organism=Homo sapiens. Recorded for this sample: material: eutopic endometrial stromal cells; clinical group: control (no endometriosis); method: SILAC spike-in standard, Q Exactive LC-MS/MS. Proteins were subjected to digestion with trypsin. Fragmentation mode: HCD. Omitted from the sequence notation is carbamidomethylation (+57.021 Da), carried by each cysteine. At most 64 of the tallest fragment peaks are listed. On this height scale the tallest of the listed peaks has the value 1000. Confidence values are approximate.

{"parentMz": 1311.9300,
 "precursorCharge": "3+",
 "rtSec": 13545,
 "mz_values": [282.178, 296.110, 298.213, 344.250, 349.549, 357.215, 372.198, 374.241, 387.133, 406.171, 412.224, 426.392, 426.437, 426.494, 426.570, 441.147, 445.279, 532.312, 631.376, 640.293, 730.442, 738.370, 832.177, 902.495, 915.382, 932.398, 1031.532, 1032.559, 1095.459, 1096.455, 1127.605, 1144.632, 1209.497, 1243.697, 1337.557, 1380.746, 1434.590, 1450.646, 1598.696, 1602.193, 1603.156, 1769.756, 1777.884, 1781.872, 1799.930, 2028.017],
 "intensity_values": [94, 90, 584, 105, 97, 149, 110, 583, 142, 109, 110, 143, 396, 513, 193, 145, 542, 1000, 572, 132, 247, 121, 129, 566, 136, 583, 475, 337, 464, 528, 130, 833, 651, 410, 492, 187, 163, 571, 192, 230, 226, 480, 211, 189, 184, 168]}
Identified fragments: 357.215 y3-NH3; 374.241 y3; 406.171 YNQ internal; 445.279 y4; 532.312 y5; 631.376 y6; 730.442 y7; 902.495 y9; 932.398 b8; 1031.532 y10; 1095.459 b9; 1096.455 b18^2; 1127.605 y11-NH3; 1144.632 y11; 1209.497 b10; 1243.697 y12; 1337.557 b11; 1380.746 y13; 1450.646 b12; 1602.193 b27^2; 1769.756 b15
Peptide: GLAYCETHYNQLFGDVCYNCSHVIEGDVVSALNK at M+1
Probability correct: 85%
Could also be: other, 15%
Modifications: only the fixed ones
Formula: C170H254N46O56S3
Organism: Homo sapiens
Precursor neutral mass: 3932.768 Da (M+1 peak)
Residues the ladder does not order: G1-H8, F13-D15, V16-Y18, N19-S21, G26-D27, L32-K34